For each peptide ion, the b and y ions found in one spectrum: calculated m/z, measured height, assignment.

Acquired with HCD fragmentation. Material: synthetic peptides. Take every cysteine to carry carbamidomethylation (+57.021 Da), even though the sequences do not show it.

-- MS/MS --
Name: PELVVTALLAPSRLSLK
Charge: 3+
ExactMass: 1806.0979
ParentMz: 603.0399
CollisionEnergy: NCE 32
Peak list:
147.113 = 130 y1 | 227.103 = 799 b2 | 260.197 = 40 y2 | 340.187 = 460 b3 | 400.753 = 290 y7++ |
436.272 = 150 y8++ | 439.255 = 210 b4 | 460.313 = 10 y4 | 492.814 = 80 y9++ | 538.324 = 90 b5 |
549.356 = 90 y10++ | 584.874 = 90 y11++ | 616.414 = 20 y5 | 635.398 = 230 y12++ | 639.371 = 60 b6 |
674.403 = 10 b13++ | 684.932 = 340 y13++ | 703.446 = 40 y6 | 710.408 = 270 b7 | 734.466 = 280 y14++ |
791.009 = 410 y15++ | 800.499 = 999 y7 | 823.492 = 210 b8 | 855.530 = 180 y16++ | 871.536 = 569 y8 |
936.576 = 10 b9 | 984.620 = 300 y9 | 1097.704 = 100 y10 | 1168.741 = 60 y11 | 1269.789 = 70 y12 |
1368.857 = 20 y13

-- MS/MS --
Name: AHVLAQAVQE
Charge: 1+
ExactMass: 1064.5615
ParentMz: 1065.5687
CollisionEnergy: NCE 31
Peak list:
209.103 = 529 b2 | 276.119 = 90 y2 | 308.172 = 999 b3 | 375.187 = 30 y3 | 421.256 = 509 b4 |
446.225 = 20 y4 | 492.293 = 599 b5 | 574.283 = 30 y5 | 620.352 = 579 b6 | 691.389 = 889 b7 |
758.404 = 10 y7 | 790.457 = 500 b8 | 918.516 = 120 b9 | 994.532 = 20 y9

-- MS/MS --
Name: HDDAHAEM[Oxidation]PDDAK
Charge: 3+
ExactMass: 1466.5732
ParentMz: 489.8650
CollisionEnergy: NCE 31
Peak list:
147.113 = 430 y1 | 218.150 = 999 y2 | 253.093 = 210 b2 | 288.612 = 809 b5++ | 324.130 = 450 b6++ |
333.177 = 190 y3 | 368.120 = 170 b3 | 388.652 = 679 b7++ | 439.157 = 430 b4 | 462.169 = 549 b8++ |
545.257 = 480 y5 | 550.737 = 140 y10++ | 568.209 = 150 b10++ | 576.216 = 300 b5 | 625.723 = 629 b11++ |
647.253 = 150 b6 | 665.764 = 130 y12++ | 692.292 = 110 y6 | 776.296 = 150 b7 | 892.372 = 130 y8 |
923.331 = 220 b8

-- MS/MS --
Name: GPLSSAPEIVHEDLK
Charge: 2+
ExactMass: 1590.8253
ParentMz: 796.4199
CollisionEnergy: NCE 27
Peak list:
147.113 = 30 y1 | 155.081 = 190 b2 | 260.197 = 130 y2 | 268.166 = 110 b3 | 355.198 = 110 b4 |
375.224 = 40 y3 | 442.230 = 40 b5 | 504.266 = 50 y4 | 513.267 = 150 b6 | 540.290 = 70 y9++ |
575.809 = 30 y10++ | 619.325 = 20 y11++ | 641.325 = 150 y5 | 662.841 = 150 y12++ | 666.825 = 10 b13++ |
719.383 = 20 y13++ | 740.394 = 90 y6 | 767.909 = 40 y14++ | 852.446 = 20 b9 | 853.478 = 40 y7 |
951.515 = 30 b10 | 982.520 = 30 y8 | 1079.573 = 999 y9 | 1088.573 = 20 b11 | 1150.610 = 210 y10 |
1217.616 = 20 b12 | 1237.642 = 230 y11 | 1324.674 = 250 y12 | 1332.643 = 80 b13 | 1437.758 = 60 y13 |
1445.727 = 20 b14